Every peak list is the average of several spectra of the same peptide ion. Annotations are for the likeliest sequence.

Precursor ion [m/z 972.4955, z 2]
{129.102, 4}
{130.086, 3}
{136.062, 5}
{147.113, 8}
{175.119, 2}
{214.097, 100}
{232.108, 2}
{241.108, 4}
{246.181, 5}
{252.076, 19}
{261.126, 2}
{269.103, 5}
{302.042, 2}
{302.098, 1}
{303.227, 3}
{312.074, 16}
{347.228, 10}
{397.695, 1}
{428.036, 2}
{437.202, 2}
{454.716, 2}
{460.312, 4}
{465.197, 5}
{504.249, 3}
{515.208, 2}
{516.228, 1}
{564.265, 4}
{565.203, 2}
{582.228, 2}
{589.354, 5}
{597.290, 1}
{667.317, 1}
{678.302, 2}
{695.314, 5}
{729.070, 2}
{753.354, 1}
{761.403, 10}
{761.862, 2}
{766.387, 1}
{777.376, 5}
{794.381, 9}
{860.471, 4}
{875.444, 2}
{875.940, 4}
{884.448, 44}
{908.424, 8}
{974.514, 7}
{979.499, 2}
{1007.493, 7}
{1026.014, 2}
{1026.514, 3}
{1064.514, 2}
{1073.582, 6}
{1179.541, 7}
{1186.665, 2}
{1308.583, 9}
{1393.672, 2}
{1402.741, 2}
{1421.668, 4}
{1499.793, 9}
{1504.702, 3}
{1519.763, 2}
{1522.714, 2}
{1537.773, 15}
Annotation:
mz,ion
147.113,y1 +K
246.181,y2 +V
347.228,y3 +T
460.312,y4 +I
589.354,y5 +E
761.403,y7 +GD
860.471,y8 +V
974.514,y9 +N
1073.582,y10 +V
1186.665,y11 +I
1402.741,y13 +SE
1499.793,y14 +P
129.102,y1-H2O
130.086,y1-NH3
Sequences that fit:
* VKH[Phospho]PSEIVNVGDEITVK (almost certain, 99%)
Mods: phosphorylation on H3; Chemical formula: C82H139N22O30P; Monoisotopic mass: 1942.9765 Da; Cleavages seen: 12 of 16; From protein: Small ribosomal subunit protein bS1 (rpsA, P0AG67); Order taken from the database: V1-H3, S5-E6, G11-D12

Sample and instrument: The sample analysed here came from Escherichia coli. Fragmentation: HCD.